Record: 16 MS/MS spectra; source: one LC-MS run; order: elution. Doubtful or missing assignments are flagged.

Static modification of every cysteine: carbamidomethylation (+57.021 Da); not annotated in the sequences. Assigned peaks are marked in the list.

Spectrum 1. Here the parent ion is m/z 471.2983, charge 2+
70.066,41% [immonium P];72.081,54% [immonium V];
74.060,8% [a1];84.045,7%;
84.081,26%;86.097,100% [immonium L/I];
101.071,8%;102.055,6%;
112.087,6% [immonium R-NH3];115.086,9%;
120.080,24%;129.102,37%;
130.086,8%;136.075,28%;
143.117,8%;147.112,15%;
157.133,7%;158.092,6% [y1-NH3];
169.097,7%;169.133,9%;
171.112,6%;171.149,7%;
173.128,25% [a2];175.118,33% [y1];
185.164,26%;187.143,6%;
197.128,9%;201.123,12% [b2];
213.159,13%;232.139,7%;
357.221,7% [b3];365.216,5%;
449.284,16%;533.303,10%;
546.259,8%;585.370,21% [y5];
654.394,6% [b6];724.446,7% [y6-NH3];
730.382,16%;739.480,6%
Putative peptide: TVRPISIR [0.90]
Bonds covered: 4 of 7
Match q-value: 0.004
Stretches of unproven order: T1-V2, P4-S6

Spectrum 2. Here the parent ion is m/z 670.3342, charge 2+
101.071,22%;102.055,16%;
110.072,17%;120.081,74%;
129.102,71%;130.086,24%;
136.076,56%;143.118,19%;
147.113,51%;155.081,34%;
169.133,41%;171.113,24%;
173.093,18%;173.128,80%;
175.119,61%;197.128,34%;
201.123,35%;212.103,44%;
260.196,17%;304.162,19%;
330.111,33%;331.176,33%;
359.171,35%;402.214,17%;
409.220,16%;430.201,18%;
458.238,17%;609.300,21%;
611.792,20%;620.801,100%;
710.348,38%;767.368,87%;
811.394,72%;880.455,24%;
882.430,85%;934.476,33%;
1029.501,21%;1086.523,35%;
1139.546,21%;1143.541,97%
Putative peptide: no confident match

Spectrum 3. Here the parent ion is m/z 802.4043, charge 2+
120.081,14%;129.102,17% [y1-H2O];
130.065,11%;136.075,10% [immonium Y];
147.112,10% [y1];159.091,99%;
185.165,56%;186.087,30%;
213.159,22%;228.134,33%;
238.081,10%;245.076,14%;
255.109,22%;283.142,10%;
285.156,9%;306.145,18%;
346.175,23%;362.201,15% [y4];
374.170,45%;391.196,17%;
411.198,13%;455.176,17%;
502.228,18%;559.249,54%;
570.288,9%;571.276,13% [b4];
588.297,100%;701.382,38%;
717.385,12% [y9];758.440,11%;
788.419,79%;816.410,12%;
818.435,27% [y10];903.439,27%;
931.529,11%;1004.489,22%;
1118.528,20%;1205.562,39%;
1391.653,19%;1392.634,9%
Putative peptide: NHYRQSTAVAGGASGK [0.80] / something else [0.20]

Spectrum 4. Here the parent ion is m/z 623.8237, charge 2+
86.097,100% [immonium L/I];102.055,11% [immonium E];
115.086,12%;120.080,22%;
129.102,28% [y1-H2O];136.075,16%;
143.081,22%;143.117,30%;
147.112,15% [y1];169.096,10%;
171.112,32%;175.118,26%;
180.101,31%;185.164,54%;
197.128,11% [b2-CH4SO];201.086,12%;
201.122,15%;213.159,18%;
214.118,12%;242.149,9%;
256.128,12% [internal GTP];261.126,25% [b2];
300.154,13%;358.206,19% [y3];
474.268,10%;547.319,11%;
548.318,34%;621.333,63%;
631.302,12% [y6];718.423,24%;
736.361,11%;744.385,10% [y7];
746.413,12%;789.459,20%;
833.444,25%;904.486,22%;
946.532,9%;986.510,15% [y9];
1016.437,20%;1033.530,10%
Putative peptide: LM[Oxidation]IELDGTPNK [0.75] / something else [0.25]

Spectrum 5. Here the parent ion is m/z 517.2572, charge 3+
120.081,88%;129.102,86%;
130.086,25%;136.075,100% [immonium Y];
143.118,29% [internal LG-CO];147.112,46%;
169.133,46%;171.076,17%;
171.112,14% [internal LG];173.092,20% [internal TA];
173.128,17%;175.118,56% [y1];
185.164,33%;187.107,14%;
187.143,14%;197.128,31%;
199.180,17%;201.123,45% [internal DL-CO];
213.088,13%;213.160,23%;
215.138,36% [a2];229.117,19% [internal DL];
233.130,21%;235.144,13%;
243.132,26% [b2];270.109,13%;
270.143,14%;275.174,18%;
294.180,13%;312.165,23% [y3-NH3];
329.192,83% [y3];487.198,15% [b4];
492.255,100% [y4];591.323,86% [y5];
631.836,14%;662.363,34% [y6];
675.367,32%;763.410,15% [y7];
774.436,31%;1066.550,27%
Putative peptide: IEEDLGETAVYPGR at M+1 [0.99]
Bonds covered: 8 of 13
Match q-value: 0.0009
Stretches of unproven order: I1-E2, E3-D4, L5-E7, P12-G13

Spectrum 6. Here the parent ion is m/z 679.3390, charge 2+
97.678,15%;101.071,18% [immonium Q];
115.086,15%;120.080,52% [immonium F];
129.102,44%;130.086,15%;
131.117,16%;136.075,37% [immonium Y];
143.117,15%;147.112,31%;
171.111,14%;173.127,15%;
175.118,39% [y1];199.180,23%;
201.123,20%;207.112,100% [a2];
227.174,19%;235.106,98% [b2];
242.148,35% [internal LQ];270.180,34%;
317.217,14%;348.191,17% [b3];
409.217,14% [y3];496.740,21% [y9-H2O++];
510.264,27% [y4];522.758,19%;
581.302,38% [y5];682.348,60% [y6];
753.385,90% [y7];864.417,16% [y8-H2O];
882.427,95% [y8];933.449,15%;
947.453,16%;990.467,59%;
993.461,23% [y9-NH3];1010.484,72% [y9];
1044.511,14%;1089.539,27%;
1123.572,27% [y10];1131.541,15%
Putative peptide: SFLQEATATAYR [0.99]
Bonds covered: 9 of 11
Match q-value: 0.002
Peptide ends: one end was not made by the enzyme
Stretches of unproven order: S1-F2, A10-Y11

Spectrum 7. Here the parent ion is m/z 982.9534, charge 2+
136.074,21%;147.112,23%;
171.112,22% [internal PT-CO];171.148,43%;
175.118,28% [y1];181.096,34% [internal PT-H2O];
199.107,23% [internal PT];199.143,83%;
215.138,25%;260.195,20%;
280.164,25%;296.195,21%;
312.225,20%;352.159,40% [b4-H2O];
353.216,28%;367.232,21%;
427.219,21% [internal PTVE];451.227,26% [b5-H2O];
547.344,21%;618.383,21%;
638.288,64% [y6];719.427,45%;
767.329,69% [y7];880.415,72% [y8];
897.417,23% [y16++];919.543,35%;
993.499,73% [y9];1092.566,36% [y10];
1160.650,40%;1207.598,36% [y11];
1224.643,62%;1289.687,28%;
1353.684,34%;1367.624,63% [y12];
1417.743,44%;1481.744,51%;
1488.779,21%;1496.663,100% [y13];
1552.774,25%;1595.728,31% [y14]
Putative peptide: GNPTVECDVLLESGVM[Dioxidation]GR [0.85] / something else [0.15]
Bonds covered: 11 of 17
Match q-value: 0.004
Stretches of unproven order: G1-N2, P3-T4, S13-G17

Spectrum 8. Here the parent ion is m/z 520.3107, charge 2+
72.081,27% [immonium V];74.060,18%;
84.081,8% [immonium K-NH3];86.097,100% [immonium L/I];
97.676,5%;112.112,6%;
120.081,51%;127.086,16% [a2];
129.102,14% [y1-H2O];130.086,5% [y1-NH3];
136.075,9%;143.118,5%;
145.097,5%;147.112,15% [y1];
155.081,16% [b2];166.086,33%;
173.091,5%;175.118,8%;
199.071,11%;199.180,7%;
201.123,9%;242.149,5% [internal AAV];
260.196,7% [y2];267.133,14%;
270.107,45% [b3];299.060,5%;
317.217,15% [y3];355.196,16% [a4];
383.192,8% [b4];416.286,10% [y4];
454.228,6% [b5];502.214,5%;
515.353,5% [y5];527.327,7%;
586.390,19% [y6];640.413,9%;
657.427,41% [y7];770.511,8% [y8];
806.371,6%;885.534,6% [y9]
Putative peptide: [Delta:H(2)C(2)]-AGDIAAVVGLK [0.85] / something else [0.15]
Bonds covered: 9 of 10
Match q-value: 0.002
Stretches of unproven order: A1-G2

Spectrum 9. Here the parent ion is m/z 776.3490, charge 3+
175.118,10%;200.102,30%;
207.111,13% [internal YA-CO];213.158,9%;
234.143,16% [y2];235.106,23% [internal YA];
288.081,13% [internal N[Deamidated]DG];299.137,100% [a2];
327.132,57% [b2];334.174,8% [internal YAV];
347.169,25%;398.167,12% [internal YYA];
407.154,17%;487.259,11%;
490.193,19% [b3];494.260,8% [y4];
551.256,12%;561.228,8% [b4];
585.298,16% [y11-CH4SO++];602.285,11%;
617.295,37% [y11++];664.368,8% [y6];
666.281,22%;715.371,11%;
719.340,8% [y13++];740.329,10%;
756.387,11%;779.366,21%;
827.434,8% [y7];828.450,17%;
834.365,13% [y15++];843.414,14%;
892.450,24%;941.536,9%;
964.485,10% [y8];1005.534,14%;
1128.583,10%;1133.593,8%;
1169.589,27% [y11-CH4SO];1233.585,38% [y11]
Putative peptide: YYYAVN[Deamidated]DGFPGDHYAVM[Oxidation]ISK [0.95]
Bonds covered: 11 of 19
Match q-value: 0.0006
Stretches of unproven order: N6-D7, G8-F9, P10-D12, A15-V16, M17-I18, S19-K20

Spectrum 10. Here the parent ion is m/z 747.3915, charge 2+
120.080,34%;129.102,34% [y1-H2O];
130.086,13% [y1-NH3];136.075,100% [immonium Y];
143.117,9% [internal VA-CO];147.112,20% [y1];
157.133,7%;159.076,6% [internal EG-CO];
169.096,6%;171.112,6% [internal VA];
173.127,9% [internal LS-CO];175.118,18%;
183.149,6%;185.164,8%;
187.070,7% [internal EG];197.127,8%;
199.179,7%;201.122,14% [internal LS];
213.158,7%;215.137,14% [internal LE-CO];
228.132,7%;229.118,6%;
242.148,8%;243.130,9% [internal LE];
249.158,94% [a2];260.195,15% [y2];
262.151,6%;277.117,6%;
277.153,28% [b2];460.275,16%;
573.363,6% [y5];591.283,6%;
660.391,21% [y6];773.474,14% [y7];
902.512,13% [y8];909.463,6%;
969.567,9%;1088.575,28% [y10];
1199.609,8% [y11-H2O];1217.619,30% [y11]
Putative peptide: YLEGEELSVAE[Methyl]LK [0.45] / something else [0.55]

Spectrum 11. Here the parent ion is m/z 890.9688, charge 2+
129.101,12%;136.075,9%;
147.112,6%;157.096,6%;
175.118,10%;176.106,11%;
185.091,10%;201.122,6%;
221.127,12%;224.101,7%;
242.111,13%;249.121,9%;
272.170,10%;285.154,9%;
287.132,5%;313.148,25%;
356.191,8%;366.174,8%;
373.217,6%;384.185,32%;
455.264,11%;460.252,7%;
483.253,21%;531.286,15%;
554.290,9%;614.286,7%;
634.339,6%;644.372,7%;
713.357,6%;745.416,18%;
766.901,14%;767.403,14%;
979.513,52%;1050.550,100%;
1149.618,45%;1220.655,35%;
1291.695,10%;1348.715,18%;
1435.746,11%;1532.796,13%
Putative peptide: unknown

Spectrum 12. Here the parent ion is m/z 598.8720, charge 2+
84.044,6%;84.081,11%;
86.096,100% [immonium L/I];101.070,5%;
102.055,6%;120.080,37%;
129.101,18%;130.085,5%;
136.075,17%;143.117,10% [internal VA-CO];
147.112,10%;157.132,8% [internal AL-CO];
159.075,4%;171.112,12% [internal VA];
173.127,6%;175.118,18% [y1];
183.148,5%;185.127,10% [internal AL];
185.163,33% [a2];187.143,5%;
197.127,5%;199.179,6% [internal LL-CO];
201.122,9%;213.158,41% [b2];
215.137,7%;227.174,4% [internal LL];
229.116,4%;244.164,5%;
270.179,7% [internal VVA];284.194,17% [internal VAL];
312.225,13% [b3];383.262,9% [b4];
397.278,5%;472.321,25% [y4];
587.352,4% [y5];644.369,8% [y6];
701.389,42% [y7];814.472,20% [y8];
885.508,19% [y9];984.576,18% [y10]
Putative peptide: IVVALGGN[Deamidated]ALLR [0.99]
Bonds covered: 8 of 11
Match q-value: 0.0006
Stretches of unproven order: I1-V2, A9-L11

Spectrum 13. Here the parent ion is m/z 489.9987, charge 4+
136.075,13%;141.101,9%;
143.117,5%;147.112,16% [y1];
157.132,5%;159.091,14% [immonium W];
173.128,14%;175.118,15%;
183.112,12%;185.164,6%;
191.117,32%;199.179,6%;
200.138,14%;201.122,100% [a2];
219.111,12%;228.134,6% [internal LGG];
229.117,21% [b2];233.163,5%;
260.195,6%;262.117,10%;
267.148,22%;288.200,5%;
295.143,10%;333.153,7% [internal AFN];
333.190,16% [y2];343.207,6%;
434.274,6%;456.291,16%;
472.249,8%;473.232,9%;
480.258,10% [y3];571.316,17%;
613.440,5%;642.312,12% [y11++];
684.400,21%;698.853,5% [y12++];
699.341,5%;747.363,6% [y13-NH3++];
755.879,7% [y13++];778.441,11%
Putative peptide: N[Deamidated]LAFNLGGHTNHSIFWK [0.80] / something else [0.20]

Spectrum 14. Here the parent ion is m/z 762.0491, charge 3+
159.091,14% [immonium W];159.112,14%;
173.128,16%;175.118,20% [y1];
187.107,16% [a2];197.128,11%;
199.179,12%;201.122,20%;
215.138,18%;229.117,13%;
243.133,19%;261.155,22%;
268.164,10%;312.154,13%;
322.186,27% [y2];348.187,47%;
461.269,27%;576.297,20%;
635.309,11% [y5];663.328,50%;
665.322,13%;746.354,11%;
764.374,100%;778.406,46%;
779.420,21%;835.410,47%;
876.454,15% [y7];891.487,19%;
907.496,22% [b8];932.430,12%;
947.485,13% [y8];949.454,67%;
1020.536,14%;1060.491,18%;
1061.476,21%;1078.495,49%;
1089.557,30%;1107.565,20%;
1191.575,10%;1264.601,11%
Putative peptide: VDRPTPLQWN[Deamidated]Q[Deamidated]AIQTPDFR [0.80] / VDRPTPLQWN[Deamidated]QAIQTPDFR at M+1 [0.05] / something else [0.15]
A deamidated peptide is hard to tell from a heavier isotope of the unmodified one.

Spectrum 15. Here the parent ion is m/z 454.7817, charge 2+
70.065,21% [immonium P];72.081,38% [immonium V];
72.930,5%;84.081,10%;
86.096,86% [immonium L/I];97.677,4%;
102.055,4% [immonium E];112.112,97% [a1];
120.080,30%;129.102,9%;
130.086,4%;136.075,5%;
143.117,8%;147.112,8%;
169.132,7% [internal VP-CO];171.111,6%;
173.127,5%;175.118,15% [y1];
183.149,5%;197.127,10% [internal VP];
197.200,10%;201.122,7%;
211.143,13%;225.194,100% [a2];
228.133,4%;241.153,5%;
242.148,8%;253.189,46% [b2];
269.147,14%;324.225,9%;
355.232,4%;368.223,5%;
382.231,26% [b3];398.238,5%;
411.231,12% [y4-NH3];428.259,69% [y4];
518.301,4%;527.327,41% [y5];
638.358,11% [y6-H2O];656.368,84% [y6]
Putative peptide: [Delta:H(2)C(2)]-ILEVPVGR [0.80] / something else [0.20]

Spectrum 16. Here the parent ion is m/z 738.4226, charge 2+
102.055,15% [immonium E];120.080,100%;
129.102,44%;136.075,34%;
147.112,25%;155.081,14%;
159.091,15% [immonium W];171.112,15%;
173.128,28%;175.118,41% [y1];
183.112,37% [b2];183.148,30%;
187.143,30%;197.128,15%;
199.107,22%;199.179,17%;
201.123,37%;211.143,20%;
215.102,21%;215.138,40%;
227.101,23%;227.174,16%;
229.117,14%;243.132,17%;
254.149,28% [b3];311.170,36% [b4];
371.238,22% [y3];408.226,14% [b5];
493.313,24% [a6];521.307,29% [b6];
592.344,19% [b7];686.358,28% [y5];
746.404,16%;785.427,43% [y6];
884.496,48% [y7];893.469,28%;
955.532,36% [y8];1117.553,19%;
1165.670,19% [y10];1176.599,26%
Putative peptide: [Delta:H(2)C(2)]-VGAGPLAVVWEPVR [0.90]
Bonds covered: 10 of 13
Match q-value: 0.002
Stretches of unproven order: V1-G2, W10-E11, P12-V13

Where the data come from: Proteins were digested with trypsin. The instrument was Q Exactive Plus, and the fragmentation method was HCD.